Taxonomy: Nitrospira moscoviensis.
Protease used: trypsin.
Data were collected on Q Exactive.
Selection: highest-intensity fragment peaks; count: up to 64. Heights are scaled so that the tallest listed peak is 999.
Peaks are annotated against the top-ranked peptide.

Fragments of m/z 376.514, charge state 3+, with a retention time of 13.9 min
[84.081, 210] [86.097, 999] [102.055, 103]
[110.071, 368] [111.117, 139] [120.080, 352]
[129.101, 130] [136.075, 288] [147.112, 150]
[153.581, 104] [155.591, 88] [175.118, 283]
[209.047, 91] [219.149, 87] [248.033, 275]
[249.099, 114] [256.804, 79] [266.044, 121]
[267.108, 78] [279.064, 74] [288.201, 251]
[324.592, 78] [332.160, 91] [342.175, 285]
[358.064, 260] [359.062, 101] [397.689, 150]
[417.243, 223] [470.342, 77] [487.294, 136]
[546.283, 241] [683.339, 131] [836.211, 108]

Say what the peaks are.
175.12 [y1+], 288.20 [y2+], 417.24 [y3+], 546.28 [y4+], 683.34 [y5+], 342.18 [y5++], 397.69 [y6-H2O++], 249.10 [int. EH-H2O], 267.11 [int. EH], 86.10 [immonium L/I], 102.06 [immonium E], 110.07 [immonium H]

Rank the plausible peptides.
LSDEHEEIR
How sure: 99%

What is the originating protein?
4-diphosphocytidyl-2-C-methyl-D-erythritol kinase (ispE, A0A0K2G7X7), residues 53 to 61.